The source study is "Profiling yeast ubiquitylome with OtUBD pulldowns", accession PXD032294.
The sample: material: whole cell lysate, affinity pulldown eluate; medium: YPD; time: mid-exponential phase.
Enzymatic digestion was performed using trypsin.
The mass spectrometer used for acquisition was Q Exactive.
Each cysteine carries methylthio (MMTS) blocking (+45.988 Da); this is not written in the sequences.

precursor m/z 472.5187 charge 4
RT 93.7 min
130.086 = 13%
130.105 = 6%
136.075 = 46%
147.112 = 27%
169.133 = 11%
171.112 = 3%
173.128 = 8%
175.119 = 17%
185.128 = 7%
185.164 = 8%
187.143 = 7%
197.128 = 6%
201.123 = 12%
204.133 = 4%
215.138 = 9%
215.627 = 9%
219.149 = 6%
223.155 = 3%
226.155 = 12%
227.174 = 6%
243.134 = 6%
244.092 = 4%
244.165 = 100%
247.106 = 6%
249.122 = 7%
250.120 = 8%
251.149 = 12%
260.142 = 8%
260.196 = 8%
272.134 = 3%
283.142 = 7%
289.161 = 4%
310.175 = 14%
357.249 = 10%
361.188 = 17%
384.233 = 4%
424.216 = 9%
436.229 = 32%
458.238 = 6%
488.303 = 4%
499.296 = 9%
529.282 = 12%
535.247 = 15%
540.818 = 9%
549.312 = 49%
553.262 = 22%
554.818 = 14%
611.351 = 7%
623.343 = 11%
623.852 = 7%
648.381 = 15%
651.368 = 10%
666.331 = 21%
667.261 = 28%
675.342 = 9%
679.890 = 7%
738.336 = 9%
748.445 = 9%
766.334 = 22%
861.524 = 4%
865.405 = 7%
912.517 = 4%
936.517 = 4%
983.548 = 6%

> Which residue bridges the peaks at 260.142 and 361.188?
Gap: 101.046 | Match: threonine (T) | Residue mass: 101.048

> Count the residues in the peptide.
16 residues long.

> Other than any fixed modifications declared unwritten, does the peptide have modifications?
No modification to report.

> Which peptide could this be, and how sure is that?
KMTPALNRPVLLENYK 0.99

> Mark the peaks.
147.112 (y1), 310.175 (y2), 424.216 (y3), 553.262 (y4), 623.343 (y10(2+)), 679.890 (y11(2+)), 260.142 (b2), 361.188 (b3), 458.238 (b4), 529.282 (b5), 912.517 (b8), 554.818 (b10(2+)), 611.351 (b11(2+)), 130.086 (y1-17), 535.247 (y4-18), 384.233 (LNR internal), 136.075 (imm Y)
Probably mixed in: HLEDGDVVLFNR, 3+, precursor 471.91. Ions: 175.119 (y1), 251.149 (b2), 289.161 (y2), 436.229 (y3), 549.312 (y4), 648.381 (y5), 667.261 (b6), 766.334 (b7), 865.405 (b8)